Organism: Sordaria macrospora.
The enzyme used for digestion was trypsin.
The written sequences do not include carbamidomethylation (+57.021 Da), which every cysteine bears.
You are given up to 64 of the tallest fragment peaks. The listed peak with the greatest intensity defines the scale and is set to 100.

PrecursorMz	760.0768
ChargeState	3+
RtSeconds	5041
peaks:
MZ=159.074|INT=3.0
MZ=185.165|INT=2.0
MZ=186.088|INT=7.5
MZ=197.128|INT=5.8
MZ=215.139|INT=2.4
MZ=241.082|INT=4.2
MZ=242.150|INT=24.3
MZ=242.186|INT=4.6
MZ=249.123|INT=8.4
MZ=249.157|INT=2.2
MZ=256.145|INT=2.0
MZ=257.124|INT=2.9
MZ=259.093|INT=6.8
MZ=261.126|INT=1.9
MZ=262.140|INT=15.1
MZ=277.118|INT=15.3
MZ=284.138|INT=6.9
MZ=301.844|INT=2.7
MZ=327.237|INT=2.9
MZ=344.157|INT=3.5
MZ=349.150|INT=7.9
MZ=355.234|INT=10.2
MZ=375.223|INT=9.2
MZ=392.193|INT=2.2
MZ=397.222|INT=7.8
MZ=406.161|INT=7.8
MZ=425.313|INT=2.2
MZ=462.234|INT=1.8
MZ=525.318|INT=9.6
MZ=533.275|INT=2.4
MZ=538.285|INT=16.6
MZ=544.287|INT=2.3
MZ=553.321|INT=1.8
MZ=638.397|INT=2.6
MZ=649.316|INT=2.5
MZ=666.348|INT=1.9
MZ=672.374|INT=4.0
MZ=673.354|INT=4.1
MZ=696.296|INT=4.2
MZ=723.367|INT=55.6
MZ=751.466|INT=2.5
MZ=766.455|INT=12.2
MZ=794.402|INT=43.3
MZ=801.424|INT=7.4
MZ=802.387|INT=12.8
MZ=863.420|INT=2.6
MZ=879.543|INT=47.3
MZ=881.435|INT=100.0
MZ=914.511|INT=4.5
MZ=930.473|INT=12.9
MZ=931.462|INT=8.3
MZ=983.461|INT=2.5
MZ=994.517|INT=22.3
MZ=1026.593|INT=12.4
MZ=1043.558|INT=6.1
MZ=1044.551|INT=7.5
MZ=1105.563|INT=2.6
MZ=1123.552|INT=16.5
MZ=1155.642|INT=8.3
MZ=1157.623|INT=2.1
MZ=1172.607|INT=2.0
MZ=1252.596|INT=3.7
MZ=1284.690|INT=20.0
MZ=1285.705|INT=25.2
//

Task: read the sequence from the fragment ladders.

The precursor is at m/z 760.0768, its charge is 3+, and its neutral mass is 2277.209 Da.

y ions in order from the C-terminus, measured from water plus a proton (19.018):
y2 262.140: +243.122 = tentatively D + K, or R + S, order unknown
y3 375.223: +113.083 = L/I
y4 538.285: +163.062 = Y
y5 666.348: +128.063 = Q
y6 723.367: +57.019 = G
y7 794.402: +71.035 = A
y8 881.435: +87.033 = S
y9 994.517: +113.082 = L/I
y10 1123.552: +129.035 = E
y11 1252.596: +129.044 = E
Difference between MH+ and the last y ion: 1025.62 = an open gap

b series, N-terminal end first, starting from the mass of a proton (1.007):
b ion 242.150: +241.143 = tentatively L/I + Q, order unknown
b ion 355.234: +113.084 = L/I
b ion 766.455: +411.221 = an open gap
b ion 879.543: +113.088 = L/I
b ion 1026.593: +147.050 = F
b ion 1155.642: +129.049 = E
b ion 1284.690: +129.048 = E

The steps fix [241.143 Da]L[411.221 Da]LFEELSAGQYL[243.122 Da], where a mass stands for residues that they leave open. Mass does not tell L from I, so L stands for either.

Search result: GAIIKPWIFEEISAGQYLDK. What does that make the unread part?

- GAI: calculated 241.143, observed 241.143
- KPW: calculated 411.227, observed 411.221
- DK: calculated 243.122, observed 243.122
Its calculated mass is 2277.205 Da, and the precursor gives 2277.209.

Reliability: high
Ion assignments: 159.07 SA internal, 186.09 GQ internal, 241.08 EE-H2O internal, 242.15 b3, 242.19 IK internal, 249.12 FE-CO internal, 256.15 PW-CO internal, 257.12 AGQ internal, 259.09 EE internal, 262.14 y2, 277.12 FE internal, 284.14 PW internal, 327.24 a4, 344.16 SAGQ internal, 349.15 GQY internal, 355.23 b4, 375.22 y3, 397.22 PWI internal, 406.16 FEE internal, 462.23 GQYL internal, 525.32 IKPW internal, 538.29 y4, 544.29 PWIF internal, 649.32 y5-NH3, 666.35 y5, 723.37 y6, 766.46 b7, 794.40 y7, 863.42 y8-H2O, 879.54 b8, 881.44 y8, 994.52 y9, 1026.59 b9, 1105.56 y10-H2O, 1123.55 y10, 1155.64 b10, 1252.60 y11, 1284.69 b11, 1285.71 b11 13C